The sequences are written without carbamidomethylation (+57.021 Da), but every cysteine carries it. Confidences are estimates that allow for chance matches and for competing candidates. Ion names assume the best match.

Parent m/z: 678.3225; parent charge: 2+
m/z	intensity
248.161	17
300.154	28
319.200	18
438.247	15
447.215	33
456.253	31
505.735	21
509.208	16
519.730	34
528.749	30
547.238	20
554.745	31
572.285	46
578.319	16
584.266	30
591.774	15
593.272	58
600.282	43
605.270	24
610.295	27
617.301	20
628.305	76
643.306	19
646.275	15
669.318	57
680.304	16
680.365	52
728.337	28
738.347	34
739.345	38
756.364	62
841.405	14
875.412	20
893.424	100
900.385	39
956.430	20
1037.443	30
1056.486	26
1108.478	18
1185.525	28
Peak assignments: 248.161 is y2, 319.200 is y3, 456.253 is y4, 628.305 is y6, 756.364 is y7, 893.424 is y8, 447.215 is y8(2+), 1056.486 is y9, 528.749 is y9(2+), 1185.525 is y10, 593.272 is y10(2+), 300.154 is b3, 600.282 is b5, 728.337 is b6, 900.385 is b8, 1037.443 is b9, 1108.478 is b10, 554.745 is b10(2+), 605.270 is b11(2+), 438.247 is y4-18, 610.295 is y6-18, 738.347 is y7-18, 739.345 is y7-17, 875.412 is y8-18, 584.266 is y10-18(2+), 572.285 is a5, 669.318 is precursor-18(2+)
Putative peptide: AVEYHQGDHATK (near certain, 99%)
Precursor error: +2.9 ppm
Bond coverage: 9 of 11
Peptide ends: one end was not made by the enzyme
Stretches of unproven order: A1-V2, G7-D8

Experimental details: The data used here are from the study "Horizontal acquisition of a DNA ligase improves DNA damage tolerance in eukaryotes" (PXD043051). Source organism: Adineta vaga. The sample: material: whole animal soluble protein extract. The peptides result from digestion with trypsin. Mass spectrometer used: timsTOF Pro.